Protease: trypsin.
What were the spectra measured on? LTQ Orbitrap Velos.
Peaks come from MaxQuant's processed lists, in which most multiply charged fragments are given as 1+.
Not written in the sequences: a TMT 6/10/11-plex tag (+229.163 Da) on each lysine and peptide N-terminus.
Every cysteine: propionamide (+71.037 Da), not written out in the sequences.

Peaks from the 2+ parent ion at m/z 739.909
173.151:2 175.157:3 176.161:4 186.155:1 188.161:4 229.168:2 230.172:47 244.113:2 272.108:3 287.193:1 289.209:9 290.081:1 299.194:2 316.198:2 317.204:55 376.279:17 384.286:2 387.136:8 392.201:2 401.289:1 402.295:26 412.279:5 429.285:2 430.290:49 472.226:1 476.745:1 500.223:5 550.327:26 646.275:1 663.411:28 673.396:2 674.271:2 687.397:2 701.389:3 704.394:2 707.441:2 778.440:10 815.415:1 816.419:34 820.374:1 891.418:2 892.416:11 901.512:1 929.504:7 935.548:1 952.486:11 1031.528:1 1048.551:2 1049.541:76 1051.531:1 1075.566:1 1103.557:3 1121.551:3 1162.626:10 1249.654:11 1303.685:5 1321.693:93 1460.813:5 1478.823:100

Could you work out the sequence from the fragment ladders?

Precursor m/z 739.909 at 2+ works out to 1477.803 Da neutral mass.

y ions in order from the C-terminus, measured from water plus a proton (19.018):
y1 376.279: +357.261 = K(+229.16)
y2 550.327: +174.048 = C(+71.04)
y3 663.411: +113.084 = L/I
y4 778.440: +115.029 = D
y5 952.486: +174.046 = C(+71.04)
y6 1049.541: +97.055 = P
y7 1162.626: +113.085 = L/I
Remaining mass between the last y ion and MH+: 316.18 = S with the terminal +229.16

b ladder, read from the N-terminal end, beginning with a proton (1.007):
b1 317.204: +316.197 = S with the terminal +229.16
b2 430.290: +113.086 = L/I
b4 701.389: +271.099 = a mass that would fit C(+71.04) + P
b5 816.419: +115.030 = D
b6 929.504: +113.085 = L/I
b7 1103.557: +174.053 = C(+71.04)
How far from the last b ion to MH+ minus water? 357.24 = K(+229.16)

It matches SLPCDICK, which is 1477.804 Da by calculation. The steps do not tell L from I, so the letters chosen there are not shown by the ladders.

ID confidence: 99%
Fragment assignments:
whole tag: 230.172
PC-CO internal: 244.113
PC internal: 272.108
a1+: 289.209
CD internal: 290.081
b1+: 317.204
y1+: 376.279
PCD internal: 387.136
a2+: 402.295
b2-H2O+: 412.279
b2+: 430.290
y5++: 476.745
LPCD internal: 500.223
y2+: 550.327
y3+: 663.411
a4+: 673.396
PCDIC internal: 674.271
b4+: 701.389
y4+: 778.440
b5+: 816.419
a6+: 901.512
b6+: 929.504
y5+: 952.486
y6-H2O+: 1031.528
y6+: 1049.541
b7+: 1103.557
y7+: 1162.626
prec+: 1478.823